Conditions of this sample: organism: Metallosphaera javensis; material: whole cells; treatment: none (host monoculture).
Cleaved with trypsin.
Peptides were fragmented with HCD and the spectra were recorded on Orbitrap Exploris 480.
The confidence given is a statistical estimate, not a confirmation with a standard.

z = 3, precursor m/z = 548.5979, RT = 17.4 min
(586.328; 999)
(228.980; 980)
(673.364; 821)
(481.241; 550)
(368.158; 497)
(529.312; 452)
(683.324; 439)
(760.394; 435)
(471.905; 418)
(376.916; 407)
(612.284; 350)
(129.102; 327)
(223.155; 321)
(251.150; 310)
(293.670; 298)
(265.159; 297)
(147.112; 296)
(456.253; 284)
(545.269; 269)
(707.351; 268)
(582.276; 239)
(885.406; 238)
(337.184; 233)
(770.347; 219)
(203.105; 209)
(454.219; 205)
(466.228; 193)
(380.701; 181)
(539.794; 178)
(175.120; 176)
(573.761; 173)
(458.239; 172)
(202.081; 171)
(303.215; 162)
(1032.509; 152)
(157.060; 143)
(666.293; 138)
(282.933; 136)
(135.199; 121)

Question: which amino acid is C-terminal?
Lysine [K].

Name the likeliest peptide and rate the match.
TEHLMASNSSGPERK (high, 99%)

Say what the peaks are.
| m/z | ion |
|---|---|
| 129.102 | y(1)-H2O |
| 147.112 | y(1) |
| 202.081 | int(SN) |
| 203.105 | a(2) |
| 223.155 | int(HL-CO) |
| 251.150 | int(HL) |
| 265.159 | y(4)++ |
| 293.670 | y(5)++ |
| 303.215 | y(2) |
| 337.184 | y(6)++ |
| 368.158 | b(3) |
| 380.701 | y(7)++ |
| 471.905 | y(13)+++ |
| 481.241 | b(4) |
| 529.312 | y(4) |
| 573.761 | y(11)-NH3++ |
| 582.276 | y(11)++ |
| 586.328 | y(5) |
| 612.284 | b(5) |
| 673.364 | y(6) |
| 683.324 | b(6) |
| 707.351 | y(13)++ |
| 760.394 | y(7) |
| 770.347 | b(7) |
| 1032.509 | y(10) |